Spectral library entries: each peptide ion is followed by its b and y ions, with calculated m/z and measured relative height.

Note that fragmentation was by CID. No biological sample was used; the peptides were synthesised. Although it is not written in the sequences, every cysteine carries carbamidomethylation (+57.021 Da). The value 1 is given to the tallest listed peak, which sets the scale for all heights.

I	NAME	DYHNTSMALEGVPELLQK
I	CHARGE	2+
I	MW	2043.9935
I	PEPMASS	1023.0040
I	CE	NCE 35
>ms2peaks
[388.255, 0.04] "y3",[501.340, 0.04] "y4",[530.199, 0.06] "b4",[581.745, 0.04] "b10^2",[598.848, 0.01] "y11^2",[610.256, 0.01] "b11^2",[631.247, 0.11] "b5",[659.790, 0.01] "b12^2",
[718.279, 0.07] "b6",[727.435, 0.75] "y6",[758.408, 0.03] "y14^2",[815.429, 0.03] "y15^2",[826.503, 0.06] "y7",[829.380, 0.02] "b15^2",[849.320, 0.07] "b7",[883.525, 0.51] "y8",
[885.922, 0.07] "b16^2",[920.357, 0.31] "b8",[949.951, 0.05] "b17^2",[965.491, 0.14] "y17^2",[1012.567, 0.03] "y9",[1033.441, 0.15] "b9",[1125.651, 0.22] "y10",[1162.483, 0.33] "b10",
[1196.688, 0.09] "y11",[1219.505, 0.09] "b11",[1318.573, 1.00] "b12",[1327.729, 0.13] "y12",[1414.761, 0.17] "y13",[1415.626, 0.03] "b13",[1515.809, 0.16] "y14",[1544.669, 0.02] "b14",
[1629.852, 0.15] "y15",[1657.753, 0.03] "b15",[1770.837, 0.10] "b16",[1898.895, 0.05] "b17"
$$$$

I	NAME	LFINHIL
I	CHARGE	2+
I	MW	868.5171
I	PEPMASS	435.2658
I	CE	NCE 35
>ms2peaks
[132.102, 0.02] "y1",[245.186, 0.01] "y2",[261.160, 0.47] "b2",[369.719, 0.07] "b6^2",[374.244, 0.04] "b3",[378.724, 0.03] "y6^2",[382.245, 0.03] "y3",[496.288, 0.15] "y4",
[609.372, 1.00] "y5",[625.346, 0.06] "b5",[738.430, 0.10] "b6",[756.440, 0.09] "y6"
$$$$

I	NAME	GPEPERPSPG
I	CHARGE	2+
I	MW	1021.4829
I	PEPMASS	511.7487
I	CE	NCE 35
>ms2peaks
[155.081, 0.05] "b2",[173.092, 0.09] "y2",[257.143, 0.01] "y5^2",[284.124, 0.24] "b3",[357.177, 0.07] "y4",[370.190, 0.08] "y7^2",[381.177, 0.03] "b4",[382.190, 0.04] "b7^2",
[425.706, 0.11] "b8^2",[434.712, 0.05] "y8^2",[474.233, 0.38] "b9^2",[483.238, 0.17] "y9^2",[642.321, 0.07] "y6",[666.321, 0.13] "b6",[739.373, 1.00] "y7",[763.373, 0.02] "b7",
[850.405, 0.16] "b8",[868.416, 0.09] "y8"
$$$$

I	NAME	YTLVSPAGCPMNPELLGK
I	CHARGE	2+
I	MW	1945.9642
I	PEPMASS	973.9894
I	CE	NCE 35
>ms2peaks
[317.218, 0.04] "y3",[378.202, 0.05] "b3",[430.302, 0.03] "y4",[477.271, 0.07] "b4",[499.771, 0.01] "y9^2",[559.345, 0.01] "y5",[564.303, 0.11] "b5",[608.297, 0.01] "y11^2",
[643.815, 0.02] "y12^2",[656.398, 0.33] "y6",[661.356, 0.01] "b6",[692.342, 0.29] "y13^2",[732.393, 0.05] "b7",[735.858, 0.42] "y14^2",[770.441, 0.10] "y7",[785.392, 0.12] "y15^2",
[789.414, 0.05] "b8",[841.934, 0.09] "y16^2",[892.458, 0.03] "y17^2",[901.481, 0.03] "y8",[949.445, 0.23] "b9",[998.534, 0.50] "y9",[1158.565, 0.13] "y10",[1177.538, 0.08] "b11",
[1215.586, 0.22] "y11",[1286.623, 0.04] "y12",[1291.581, 0.19] "b12",[1383.676, 1.00] "y13",[1470.708, 0.60] "y14",[1517.676, 0.04] "b14",[1569.776, 0.03] "y15",[1630.760, 0.05] "b15",
[1743.844, 0.14] "b16",[1800.866, 0.02] "b17"
$$$$

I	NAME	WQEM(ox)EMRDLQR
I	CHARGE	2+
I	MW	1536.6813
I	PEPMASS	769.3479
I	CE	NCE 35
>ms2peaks
[303.178, 0.04] "y2",[315.145, 0.04] "b2",[344.198, 0.03] "y5^2",[409.719, 0.09] "y6^2",[416.262, 1.00] "y3",[444.188, 0.04] "b3",[474.240, 0.03] "y7^2",[504.207, 0.03] "b7^2",
[531.289, 0.15] "y4",[547.758, 0.23] "y8^2",[561.721, 0.03] "b8^2",[591.223, 0.08] "b4",[612.279, 0.05] "y9^2",[618.263, 0.05] "b9^2",[676.308, 0.13] "y10^2",[682.292, 0.12] "b10^2",
[687.390, 0.05] "y5",[720.266, 0.38] "b5",[818.430, 0.23] "y6",[1007.407, 0.06] "b7",[1122.434, 0.59] "b8",[1223.551, 0.03] "y9",[1235.518, 0.05] "b9",[1363.577, 0.13] "b10"
$$$$

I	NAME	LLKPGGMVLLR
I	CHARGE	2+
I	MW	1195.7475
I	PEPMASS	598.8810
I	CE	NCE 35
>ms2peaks
[355.270, 0.02] "b3",[421.749, 0.02] "y8^2",[485.797, 0.44] "y9^2",[542.339, 0.03] "y10^2",[745.439, 0.02] "y7",[842.492, 1.00] "y8",[970.587, 0.03] "y9"
$$$$

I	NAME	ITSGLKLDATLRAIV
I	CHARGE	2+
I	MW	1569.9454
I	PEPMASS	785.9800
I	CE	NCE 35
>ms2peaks
[359.193, 0.07] "b4",[458.309, 0.07] "y4",[472.277, 0.08] "b5",[550.345, 0.06] "y10^2",[557.329, 0.01] "b11^2",[571.393, 0.08] "y5",[600.372, 0.07] "b6",[606.887, 0.02] "y11^2",
[635.398, 0.19] "y12^2",[670.898, 0.48] "b13^2",[672.440, 0.16] "y6",[678.914, 0.30] "y13^2",[713.456, 0.48] "b7",[727.440, 1.00] "b14^2",[729.438, 0.22] "y14^2",[743.477, 0.38] "y7",
[828.483, 0.21] "b8",[858.504, 0.40] "y8",[899.520, 0.04] "b9",[971.588, 0.55] "y9",[1000.567, 0.03] "b10",[1099.683, 0.27] "y10",[1113.651, 0.03] "b11",[1212.767, 0.02] "y11",
[1269.789, 0.02] "y12",[1340.790, 0.02] "b13",[1356.821, 0.05] "y13"
$$$$

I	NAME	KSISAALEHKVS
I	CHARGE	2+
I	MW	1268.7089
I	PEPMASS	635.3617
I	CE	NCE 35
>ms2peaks
[333.213, 0.03] "y3",[469.259, 0.05] "b9^2",[470.272, 0.05] "y4",[471.256, 0.02] "y9^2",[487.287, 0.03] "b5",[527.798, 0.01] "y10^2",[533.306, 0.34] "b10^2",[558.325, 0.07] "b6",
[571.314, 0.07] "y11^2",[582.840, 1.00] "b11^2",[599.315, 0.05] "y5",[671.409, 0.04] "b7",[712.399, 0.02] "y6",[783.436, 0.04] "y7",[800.451, 0.06] "b8",[854.473, 0.05] "y8",
[937.510, 0.10] "b9",[941.505, 0.04] "y9",[1054.589, 0.02] "y10",[1065.605, 0.02] "b10",[1141.621, 0.04] "y11"
$$$$